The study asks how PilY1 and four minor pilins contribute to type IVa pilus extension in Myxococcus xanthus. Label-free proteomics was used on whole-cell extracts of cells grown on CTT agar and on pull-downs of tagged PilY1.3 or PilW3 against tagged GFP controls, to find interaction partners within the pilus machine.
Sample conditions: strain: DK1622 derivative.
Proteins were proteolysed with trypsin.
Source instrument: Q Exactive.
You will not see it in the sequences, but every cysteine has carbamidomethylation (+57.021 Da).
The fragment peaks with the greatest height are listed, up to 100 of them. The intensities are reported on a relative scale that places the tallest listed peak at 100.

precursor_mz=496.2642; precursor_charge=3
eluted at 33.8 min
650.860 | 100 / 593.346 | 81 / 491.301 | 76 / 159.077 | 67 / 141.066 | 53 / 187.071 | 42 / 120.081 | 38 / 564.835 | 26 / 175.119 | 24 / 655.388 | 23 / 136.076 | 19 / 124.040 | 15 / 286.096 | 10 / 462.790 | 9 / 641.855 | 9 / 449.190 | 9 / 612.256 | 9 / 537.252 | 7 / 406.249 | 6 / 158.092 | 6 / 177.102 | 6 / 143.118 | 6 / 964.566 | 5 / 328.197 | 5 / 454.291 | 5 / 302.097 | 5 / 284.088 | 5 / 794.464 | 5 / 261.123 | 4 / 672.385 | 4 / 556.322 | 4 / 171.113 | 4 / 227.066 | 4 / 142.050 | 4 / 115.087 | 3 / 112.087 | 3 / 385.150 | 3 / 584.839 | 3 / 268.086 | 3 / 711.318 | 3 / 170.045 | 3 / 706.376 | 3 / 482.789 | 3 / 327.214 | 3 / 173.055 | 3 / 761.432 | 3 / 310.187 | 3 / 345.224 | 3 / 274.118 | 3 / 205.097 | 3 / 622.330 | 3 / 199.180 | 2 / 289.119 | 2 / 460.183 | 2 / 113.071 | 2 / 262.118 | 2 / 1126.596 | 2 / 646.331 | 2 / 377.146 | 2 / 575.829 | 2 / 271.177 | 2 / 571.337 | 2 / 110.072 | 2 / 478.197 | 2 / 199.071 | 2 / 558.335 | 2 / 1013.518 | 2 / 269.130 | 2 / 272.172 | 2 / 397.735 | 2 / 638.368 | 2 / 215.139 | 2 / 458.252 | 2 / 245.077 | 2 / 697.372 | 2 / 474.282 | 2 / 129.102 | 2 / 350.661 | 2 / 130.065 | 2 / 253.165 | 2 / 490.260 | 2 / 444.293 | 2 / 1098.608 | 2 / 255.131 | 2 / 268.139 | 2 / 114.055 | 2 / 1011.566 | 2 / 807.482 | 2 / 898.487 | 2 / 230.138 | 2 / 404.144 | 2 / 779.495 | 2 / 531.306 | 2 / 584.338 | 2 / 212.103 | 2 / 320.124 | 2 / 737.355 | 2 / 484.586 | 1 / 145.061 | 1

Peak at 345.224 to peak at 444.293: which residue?
The observed gap, 99.069, agrees with the residue mass of valine (V), 99.068.

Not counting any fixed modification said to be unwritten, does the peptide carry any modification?
No, none.

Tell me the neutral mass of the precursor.
A neutral mass of 1485.771 Da follows from (m/z − 1.00728) × 3.

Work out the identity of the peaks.
y1 +R (175.119) | y3 +GL (345.224) | y4 +V (444.293) | y5 +N (558.335) | y6 +P (655.388) | y6^2 (328.197) | y7^2 +R (406.249) | y8^2 +L (462.790) | y9^2 +G (491.301) | y10^2 +F (564.835) | y11^2 +G (593.346) | y12^2 +D (650.860) | b2 +GE (187.071) | b3 +D (302.097) | y1-17 (158.092) | y2-17 (271.177) | y3-18 (327.214) | y6-17 (638.368) | y7-17 (794.464) | y7-17^2 (397.735) | y9-17 (964.566) | y9-17^2 (482.789) | y10-17^2 (556.322) | y12-18^2 (641.855) | y13-18^2 (706.376) | b3-18 (284.088) | a2 (159.077) | prec-18^3 (490.260) | GL-28 internal (143.118) | DG-28 internal (145.061) | GL internal (171.113) | DG internal (173.055) | GF-28 internal (177.102) | GF internal (205.097) | PN internal (212.103) | ED-18 internal (227.066) | ED internal (245.077) | GFG internal (262.118) | DGF internal (320.124) | DGFG internal (377.146) | FGLR internal (474.282) | imm R-17 (112.087) | imm F (120.081)

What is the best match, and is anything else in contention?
{"GEDGFGLRPNVGLR": "99%"}

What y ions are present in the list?
y1, y3, y4, y5, y6, y7, y8, y9, y10, y11 and y12.

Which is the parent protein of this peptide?
TonB dependent receptor (MXAN_5023, Q1D2E5), residues 155 to 168.

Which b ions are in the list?
b2 and b3.